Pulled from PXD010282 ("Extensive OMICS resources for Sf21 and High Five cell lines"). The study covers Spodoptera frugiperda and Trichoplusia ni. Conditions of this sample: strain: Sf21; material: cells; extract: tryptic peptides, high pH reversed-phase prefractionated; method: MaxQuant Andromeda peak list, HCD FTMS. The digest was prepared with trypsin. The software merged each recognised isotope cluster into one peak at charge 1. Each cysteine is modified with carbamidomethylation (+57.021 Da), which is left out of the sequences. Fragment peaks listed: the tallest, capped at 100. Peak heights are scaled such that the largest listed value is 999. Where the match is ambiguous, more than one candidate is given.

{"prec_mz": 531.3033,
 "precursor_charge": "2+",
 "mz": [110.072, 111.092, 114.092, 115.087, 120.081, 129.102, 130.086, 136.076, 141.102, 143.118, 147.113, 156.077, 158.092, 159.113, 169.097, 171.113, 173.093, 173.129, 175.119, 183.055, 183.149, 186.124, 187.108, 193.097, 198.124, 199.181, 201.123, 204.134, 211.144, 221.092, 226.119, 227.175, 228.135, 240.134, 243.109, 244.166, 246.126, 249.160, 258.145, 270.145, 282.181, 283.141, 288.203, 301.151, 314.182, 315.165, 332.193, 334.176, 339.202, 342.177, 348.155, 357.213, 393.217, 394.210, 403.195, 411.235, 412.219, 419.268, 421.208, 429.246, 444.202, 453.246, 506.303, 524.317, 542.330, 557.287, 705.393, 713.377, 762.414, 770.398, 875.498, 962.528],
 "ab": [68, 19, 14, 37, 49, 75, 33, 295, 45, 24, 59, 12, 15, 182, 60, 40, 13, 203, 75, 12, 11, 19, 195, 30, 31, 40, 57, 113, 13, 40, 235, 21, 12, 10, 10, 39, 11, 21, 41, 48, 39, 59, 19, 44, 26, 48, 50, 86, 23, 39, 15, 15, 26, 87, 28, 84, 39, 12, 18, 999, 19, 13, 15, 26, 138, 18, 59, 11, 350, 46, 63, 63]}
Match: VSIGYLPQGK
Confidence in the match: high, 99%
Mods: none
Elemental formula: C49H80N12O14
Theoretical neutral mass: 1060.5917 Da
Mass error: +0.3 ppm
Share of listed intensity explained: 80%
Cleavages seen: 9 of 9
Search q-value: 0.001
Precursor neutral mass: 1060.592 Da
Stretches of unproven order: none
Matched peaks:
y1-H2O+ 129.102
y1-NH3+ 130.086
imm. Y 136.076
int IG-CO 143.118
y1+ 147.113
a2+ 159.113
b2-H2O+ 169.097
int IG 171.113
int SI-CO 173.129
int LP-CO 183.149
y2-H2O+ 186.124
b2+ 187.108
int GY-CO 193.097
int PQ-CO 198.124
int SI 201.123
y2+ 204.134
int LP 211.144
int GY 221.092
int PQ 226.119
int SIG-H2O 240.134
int SIG 258.145
b3-H2O+ 282.181
int PQG 283.141
y3-H2O+ 314.182
y3-NH3+ 315.165
y3+ 332.193
int IGY 334.176
b4-H2O+ 339.202
b4+ 357.213
y4-H2O+ 411.235
y4-NH3+ 412.219
int SIGY 421.208
y4+ 429.246
y5+ 542.330
y6+ 705.393
y7+ 762.414
y8+ 875.498
y9+ 962.528